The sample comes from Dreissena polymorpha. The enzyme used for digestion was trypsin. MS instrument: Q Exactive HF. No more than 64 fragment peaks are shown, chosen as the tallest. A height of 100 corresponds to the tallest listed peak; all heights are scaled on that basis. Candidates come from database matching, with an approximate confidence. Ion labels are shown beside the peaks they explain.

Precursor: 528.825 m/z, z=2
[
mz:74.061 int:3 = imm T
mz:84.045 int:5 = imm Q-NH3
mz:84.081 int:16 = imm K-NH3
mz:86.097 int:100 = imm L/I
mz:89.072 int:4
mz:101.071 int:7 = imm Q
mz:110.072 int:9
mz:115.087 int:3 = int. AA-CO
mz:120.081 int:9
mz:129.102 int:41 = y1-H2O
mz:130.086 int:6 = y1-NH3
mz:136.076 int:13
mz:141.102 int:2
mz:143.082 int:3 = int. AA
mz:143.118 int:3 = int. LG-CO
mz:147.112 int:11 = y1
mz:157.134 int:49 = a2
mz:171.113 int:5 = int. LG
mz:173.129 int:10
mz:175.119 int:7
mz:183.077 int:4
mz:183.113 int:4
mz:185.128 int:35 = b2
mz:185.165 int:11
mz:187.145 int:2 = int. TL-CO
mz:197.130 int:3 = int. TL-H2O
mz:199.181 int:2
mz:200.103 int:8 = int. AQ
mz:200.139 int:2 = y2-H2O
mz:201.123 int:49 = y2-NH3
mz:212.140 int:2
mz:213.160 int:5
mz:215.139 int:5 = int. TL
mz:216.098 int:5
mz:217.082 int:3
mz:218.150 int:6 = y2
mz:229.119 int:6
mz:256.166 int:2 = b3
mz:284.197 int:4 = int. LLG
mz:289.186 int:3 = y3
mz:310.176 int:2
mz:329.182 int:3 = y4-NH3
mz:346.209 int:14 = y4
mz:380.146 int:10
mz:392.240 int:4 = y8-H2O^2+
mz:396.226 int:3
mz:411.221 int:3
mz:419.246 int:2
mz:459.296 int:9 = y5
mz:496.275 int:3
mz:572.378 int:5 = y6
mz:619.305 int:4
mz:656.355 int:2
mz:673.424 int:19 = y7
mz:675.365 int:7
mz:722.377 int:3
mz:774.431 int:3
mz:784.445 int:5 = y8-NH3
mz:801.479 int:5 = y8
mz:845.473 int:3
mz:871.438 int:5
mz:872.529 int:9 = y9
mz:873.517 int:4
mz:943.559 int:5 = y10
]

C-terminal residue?
The residue is lysine (K).

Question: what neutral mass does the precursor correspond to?
Subtract 1.00728 from the m/z and multiply the result by 2: 1055.635 Da.

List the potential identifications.
#1 LAAQTLLGAAK (secure)

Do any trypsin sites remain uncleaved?
Zero.